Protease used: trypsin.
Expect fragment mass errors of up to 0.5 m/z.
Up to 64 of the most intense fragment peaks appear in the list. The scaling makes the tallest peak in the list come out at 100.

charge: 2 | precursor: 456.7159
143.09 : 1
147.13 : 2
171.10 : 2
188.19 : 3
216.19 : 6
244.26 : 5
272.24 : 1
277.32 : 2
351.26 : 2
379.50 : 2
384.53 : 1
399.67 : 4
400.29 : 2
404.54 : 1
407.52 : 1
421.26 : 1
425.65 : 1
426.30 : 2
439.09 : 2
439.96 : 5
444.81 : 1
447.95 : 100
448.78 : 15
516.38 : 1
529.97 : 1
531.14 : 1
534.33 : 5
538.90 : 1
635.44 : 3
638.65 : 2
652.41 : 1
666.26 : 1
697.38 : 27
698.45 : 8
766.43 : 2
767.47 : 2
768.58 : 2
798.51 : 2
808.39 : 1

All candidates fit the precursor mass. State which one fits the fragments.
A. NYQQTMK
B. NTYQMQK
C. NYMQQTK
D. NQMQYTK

B (NTYQMQK). Count of matched b and y ions: 7 for A, 9 for B, 5 for C and 5 for D.

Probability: 0.95
Fragment ions:
* 447.95 = precursor-H2O++
* 697.38 = y5
* 698.45 = y5 iso1
* 216.19 = b2
* 534.33 = y4
* 399.67 = y6++
* 188.19 = a2
* 766.43 = b6